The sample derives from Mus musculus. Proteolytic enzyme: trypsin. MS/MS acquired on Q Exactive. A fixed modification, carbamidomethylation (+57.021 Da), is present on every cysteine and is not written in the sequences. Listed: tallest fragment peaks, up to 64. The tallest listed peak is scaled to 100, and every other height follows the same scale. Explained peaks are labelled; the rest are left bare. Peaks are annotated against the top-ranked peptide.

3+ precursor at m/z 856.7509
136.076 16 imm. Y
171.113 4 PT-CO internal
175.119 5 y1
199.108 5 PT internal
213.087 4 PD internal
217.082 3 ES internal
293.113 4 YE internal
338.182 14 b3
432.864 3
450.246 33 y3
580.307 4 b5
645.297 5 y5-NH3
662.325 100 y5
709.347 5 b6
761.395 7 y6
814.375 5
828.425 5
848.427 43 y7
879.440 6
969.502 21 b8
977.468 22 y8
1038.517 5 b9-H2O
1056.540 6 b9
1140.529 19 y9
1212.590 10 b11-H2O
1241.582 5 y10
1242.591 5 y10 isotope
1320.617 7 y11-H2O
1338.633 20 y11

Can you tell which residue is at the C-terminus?
Arginine, written R.

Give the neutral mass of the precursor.
Subtract 1.00728 from the m/z and multiply the result by 3: 2567.231 Da.

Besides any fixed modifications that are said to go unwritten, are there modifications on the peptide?
None.

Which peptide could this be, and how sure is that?
- LSHIEEFISSSPTYESVPDFQR - 99%

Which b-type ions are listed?
b3, b5, b6, b8 and b9.